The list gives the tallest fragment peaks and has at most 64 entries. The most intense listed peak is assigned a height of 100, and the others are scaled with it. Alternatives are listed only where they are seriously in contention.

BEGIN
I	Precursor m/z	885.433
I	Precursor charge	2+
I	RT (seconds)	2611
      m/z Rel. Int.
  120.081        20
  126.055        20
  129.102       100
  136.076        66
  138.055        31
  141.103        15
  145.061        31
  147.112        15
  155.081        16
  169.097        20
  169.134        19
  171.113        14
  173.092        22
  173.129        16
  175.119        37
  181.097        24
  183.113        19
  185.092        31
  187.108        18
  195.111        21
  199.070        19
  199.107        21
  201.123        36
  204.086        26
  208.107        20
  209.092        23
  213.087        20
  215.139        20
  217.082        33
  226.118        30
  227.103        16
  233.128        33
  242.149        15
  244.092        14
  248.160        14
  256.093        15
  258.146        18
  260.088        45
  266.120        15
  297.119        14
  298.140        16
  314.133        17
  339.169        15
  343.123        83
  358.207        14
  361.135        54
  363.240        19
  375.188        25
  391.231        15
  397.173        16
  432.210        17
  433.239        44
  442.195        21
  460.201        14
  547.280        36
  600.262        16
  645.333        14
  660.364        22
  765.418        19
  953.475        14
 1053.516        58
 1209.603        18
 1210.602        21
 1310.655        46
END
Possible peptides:
#1 SGDTVTGVTYELNGQTK [0.99]
PTMs: none | Elemental formula: C74H120N20O30 | Explained intensity: 46% | Bond coverage: 11 of 16 | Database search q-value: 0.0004 | Precursor neutral mass: 1768.851 Da | Order not fixed by the main ion series: S1-G2, G7-V8, T9-E11, G14-Q15
Annotated peaks:
147.112 y1
248.160 y2
433.239 y4
547.280 y5
660.364 y6
1053.516 y9
1209.603 y11
1310.655 y12
145.061 b2
260.088 b3
361.135 b4
460.201 b5
129.102 y1-H2O
358.207 y3-H2O
343.123 b4-H2O
442.195 b5-H2O
600.262 b7-H2O
432.210 a5
258.146 VTG internal
136.076 imm. Y
1210.602 y11 M+1

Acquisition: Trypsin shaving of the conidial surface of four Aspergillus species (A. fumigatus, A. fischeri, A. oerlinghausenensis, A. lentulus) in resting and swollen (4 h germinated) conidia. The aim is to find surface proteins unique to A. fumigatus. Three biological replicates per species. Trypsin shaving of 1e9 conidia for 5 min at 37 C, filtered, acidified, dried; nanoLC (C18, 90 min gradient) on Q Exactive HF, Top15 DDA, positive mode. Sample details: material: conidial surface peptides (trypsin shaving); medium: potato dextrose agar. Proteins were proteolysed with trypsin. Instrument of acquisition: Q Exactive HF.